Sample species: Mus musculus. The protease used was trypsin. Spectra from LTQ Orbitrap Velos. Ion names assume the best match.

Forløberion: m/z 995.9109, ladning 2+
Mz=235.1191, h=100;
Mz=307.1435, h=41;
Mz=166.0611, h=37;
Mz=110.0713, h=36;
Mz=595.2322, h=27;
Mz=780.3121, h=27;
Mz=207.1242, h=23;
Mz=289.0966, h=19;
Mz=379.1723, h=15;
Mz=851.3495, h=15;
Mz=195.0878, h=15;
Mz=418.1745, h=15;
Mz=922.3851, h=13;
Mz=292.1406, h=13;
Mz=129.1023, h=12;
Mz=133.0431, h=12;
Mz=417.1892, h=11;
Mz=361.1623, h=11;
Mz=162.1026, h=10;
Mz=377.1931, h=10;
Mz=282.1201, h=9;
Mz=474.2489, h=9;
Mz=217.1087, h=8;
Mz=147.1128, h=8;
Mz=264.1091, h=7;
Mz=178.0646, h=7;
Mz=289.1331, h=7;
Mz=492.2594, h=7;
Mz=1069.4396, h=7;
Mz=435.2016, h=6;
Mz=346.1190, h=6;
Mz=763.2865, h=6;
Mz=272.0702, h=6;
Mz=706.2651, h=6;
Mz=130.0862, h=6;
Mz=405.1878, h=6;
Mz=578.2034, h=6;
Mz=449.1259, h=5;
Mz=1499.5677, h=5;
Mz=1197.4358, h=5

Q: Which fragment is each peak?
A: 110.0713 = immonium H; 129.1023 = y1-18; 130.0862 = y1-17; 133.0431 = immonium C(cam); 147.1128 = y1; 195.0878 = int. HG; 207.1242 = a2; 217.1087 = b2-18; 235.1191 = b2; 264.1091 = int. HGS-18; 282.1201 = int. HGS; 289.0966 = int. QC[Carbamidomethyl]; 289.1331 = y2-18; 292.1406 = b3; 307.1435 = y2; 346.1190 = int. GQC[Carbamidomethyl]; 361.1623 = b4-18; 379.1723 = b4; 417.1892 = y3-18; 418.1745 = y3-17; 435.2016 = y3; 449.1259 = int. C[Carbamidomethyl]QC[Carbamidomethyl]; 474.2489 = b5-18; 492.2594 = b5; 578.2034 = y4-17; 595.2322 = y4; 706.2651 = y5-17; 763.2865 = y6-17; 780.3121 = y6; 851.3495 = y7; 922.3851 = y8; 1069.4396 = b10; 1197.4358 = y10; 1499.5677 = y13

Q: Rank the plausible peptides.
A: PHGSISSQC[Carbamidomethyl]DAAGQC[Carbamidomethyl]QC[Carbamidomethyl]K
Posterior probability: 0.99

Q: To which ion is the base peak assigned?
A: You are looking at b2 at m/z 235.1191, which corresponds to the first 2 residues (PH), charge 1+.